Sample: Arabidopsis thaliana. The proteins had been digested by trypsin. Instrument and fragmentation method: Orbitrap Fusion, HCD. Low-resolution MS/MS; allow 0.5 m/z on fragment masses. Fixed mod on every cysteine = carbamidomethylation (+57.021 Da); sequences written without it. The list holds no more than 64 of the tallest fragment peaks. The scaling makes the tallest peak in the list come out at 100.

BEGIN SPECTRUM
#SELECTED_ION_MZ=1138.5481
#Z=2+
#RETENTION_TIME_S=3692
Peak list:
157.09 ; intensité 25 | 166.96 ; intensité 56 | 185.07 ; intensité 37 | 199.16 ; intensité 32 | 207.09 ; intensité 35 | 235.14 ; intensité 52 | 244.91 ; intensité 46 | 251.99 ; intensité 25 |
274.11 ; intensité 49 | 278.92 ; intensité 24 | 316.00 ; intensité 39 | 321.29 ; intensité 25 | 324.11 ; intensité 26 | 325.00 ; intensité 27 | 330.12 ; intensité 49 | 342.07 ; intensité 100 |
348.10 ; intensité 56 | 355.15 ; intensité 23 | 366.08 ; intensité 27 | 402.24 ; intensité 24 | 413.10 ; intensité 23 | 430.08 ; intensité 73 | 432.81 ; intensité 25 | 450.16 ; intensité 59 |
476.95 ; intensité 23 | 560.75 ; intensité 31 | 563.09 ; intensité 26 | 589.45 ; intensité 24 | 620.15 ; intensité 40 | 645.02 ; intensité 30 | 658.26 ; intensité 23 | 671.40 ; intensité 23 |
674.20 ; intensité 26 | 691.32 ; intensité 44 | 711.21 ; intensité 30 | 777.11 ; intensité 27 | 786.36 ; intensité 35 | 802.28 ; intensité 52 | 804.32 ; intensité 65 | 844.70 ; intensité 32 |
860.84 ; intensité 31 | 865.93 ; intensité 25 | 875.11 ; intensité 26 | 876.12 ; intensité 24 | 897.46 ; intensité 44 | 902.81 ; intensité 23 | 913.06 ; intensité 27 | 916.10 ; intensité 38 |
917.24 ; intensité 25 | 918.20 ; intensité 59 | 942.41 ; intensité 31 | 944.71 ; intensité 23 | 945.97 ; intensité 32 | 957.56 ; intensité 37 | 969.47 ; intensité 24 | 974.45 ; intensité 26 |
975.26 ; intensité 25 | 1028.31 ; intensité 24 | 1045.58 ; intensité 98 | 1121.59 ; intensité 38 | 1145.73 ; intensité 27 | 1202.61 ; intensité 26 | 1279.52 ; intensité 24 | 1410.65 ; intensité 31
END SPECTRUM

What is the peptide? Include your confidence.
ILQPHSQIGAPM(+15.99)ANPSYLCY, secure

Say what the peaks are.
342.07 is y2 | 802.28 is y6 | 913.06 is y16^2+ | 355.15 is b3 | 589.45 is b5 | 804.32 is b7 | 974.45 is b9 | 1045.58 is b10 | 324.11 is y2-H2O | 325.00 is y2-NH3 | 658.26 is b6-H2O | 957.56 is b9-NH3 | 199.16 is a2 | 786.36 is b7-H2O or b15^2+

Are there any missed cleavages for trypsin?
Missed cleavages: none.